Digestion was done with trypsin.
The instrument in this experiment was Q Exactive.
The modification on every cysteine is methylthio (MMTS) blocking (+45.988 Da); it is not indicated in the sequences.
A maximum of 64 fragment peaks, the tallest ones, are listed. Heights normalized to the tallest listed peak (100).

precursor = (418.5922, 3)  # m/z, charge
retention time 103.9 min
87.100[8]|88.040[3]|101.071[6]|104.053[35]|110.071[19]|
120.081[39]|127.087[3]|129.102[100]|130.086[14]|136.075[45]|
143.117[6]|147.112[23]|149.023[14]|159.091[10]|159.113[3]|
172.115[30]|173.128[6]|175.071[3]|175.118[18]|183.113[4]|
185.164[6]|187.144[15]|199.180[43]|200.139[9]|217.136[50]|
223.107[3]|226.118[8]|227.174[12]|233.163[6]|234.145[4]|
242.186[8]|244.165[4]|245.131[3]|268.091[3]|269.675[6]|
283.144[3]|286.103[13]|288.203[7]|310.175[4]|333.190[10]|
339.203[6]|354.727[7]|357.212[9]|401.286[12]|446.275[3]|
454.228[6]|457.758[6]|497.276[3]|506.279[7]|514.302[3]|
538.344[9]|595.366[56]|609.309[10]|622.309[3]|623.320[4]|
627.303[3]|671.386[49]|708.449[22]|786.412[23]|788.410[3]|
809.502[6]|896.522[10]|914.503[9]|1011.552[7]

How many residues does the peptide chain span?
10 residues.

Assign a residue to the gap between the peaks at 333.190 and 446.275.
The peaks are 113.085 apart, matching leucine or isoleucine (L/I) with residue mass 113.084.

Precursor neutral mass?
1252.755 Da, the result of (m/z minus 1.00728) times 3.

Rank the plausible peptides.
* IILKDPQLWK	very high

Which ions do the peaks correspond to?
{"y1-H2O": 129.102, "y5": 671.386, "a2": 199.180, "y6": 786.412, "y1": 147.112, "y1-NH3": 130.086, "b2": 227.174, "y2": 333.190, "imm. W": 159.091, "y7": 914.503, "internal LKD": 357.212, "y7(2+)": 457.758, "internal PQL": 339.203, "imm. Q": 101.071, "internal DPQL": 454.228, "y3": 446.275, "imm. D": 88.040, "y8(2+)": 514.302}
Likely interfering peptide: MIDSTLGHILR (3+), giving y1 175.118, b2 245.131, y2 288.203, y3 401.286, y4 538.344, y5 595.366, y6 708.449, y7 809.502, y9 1011.552